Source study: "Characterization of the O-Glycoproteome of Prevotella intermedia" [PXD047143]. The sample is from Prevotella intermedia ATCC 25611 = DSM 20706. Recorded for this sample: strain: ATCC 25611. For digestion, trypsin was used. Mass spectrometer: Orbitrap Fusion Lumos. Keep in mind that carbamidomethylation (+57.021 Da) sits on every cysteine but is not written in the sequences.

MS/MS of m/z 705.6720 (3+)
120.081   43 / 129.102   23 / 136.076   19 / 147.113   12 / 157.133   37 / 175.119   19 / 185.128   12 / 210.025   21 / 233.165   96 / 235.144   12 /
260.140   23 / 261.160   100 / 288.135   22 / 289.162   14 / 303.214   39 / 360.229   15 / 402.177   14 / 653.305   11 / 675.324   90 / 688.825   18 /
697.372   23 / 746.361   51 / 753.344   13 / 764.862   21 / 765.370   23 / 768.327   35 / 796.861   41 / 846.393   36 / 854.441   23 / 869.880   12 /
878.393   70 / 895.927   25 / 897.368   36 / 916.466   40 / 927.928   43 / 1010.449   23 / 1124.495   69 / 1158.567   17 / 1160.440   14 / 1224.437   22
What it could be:
  LFVYSEAM(ox)NQGLAPCDKR: 99%
Modified residues: oxidation on M8; Monoisotopic mass: 2113.9925 Da; Precursor error: +0.8 ppm; Intensity explained: 70%; Bonds covered: 12 of 17; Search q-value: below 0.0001; Residues whose order the peaks leave open: L1-F2, N9-Q10, G11-L12, P14-D16
Fragment ions: 261.160 -> b_2 | 233.165 -> a_2 | 675.324 -> y_5 | 878.393 -> y_15 2+ | 746.361 -> y_6 | 120.081 -> Imm-F | 927.928 -> y_16 2+ | 796.861 -> y_14 2+ | 916.466 -> y_8 | 303.214 -> y_2 | 157.133 -> internal-LA-CO | 846.393 -> y_15-CH4SO 2+ | 895.927 -> y_16-CH4SO 2+ | 765.370 -> y_14-CH4SO 2+ 13C | 764.862 -> y_14-CH4SO 2+ | 136.076 -> Imm-Y | 175.119 -> y_1 | 688.825 -> y_12 2+ | 1158.567 -> y_10 | 360.229 -> b_3 | 753.344 -> y_13 2+ | 185.128 -> internal-LA | 869.880 -> y_15-NH3 2+ | 653.305 -> y_11 2+
Likely also present: TWNLEYNSDNR/2 at m/z 706.31, with 288.135 -> b_2 | 289.162 -> y_2 | 402.177 -> b_3 | 768.327 -> y_6 | 897.368 -> y_7 | 1010.449 -> y_8 | 1124.495 -> y_9